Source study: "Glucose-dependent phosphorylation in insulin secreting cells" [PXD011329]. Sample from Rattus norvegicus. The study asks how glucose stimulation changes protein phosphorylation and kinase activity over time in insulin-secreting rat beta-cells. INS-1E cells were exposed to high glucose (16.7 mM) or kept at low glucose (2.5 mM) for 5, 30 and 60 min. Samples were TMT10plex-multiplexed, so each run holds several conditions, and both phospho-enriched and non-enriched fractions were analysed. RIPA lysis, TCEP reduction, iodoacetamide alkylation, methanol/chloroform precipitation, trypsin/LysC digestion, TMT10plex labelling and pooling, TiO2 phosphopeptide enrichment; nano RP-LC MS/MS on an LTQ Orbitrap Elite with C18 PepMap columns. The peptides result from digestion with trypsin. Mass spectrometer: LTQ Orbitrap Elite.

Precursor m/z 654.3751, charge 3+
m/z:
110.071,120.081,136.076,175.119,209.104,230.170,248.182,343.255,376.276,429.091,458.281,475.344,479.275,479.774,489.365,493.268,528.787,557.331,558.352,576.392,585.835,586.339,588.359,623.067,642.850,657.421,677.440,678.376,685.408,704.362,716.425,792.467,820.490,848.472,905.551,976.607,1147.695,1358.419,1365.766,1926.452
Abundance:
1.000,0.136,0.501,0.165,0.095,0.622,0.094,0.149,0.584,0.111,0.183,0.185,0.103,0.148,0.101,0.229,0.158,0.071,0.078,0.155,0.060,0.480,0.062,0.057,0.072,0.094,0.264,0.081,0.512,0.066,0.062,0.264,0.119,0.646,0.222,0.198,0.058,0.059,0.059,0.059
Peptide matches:
1. (tmt)-IDQVYHALDTTVK(tmt) 0.99
Molecular formula: C83[13C]8H147N19[15N]2O26; Theoretical neutral mass: 1960.1035 Da; Bond coverage: 12 of 12; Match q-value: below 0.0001; Neutral mass: 1960.103 Da; Stretches of unproven order: none
Fragment matches: 110.071 -> H immonium, 848.472 -> b5, 230.170 -> tag ion, 376.276 -> y1, 685.408 -> b4, 136.076 -> Y immonium, 586.339 -> b3, 792.467 -> y5, 677.440 -> y4, 493.268 -> b6(2+), 905.551 -> y6, 475.344 -> y2, 458.281 -> b2, 528.787 -> b7(2+), 576.392 -> y3, 343.255 -> b1, 209.104 -> HA internal, 557.331 -> y8(2+)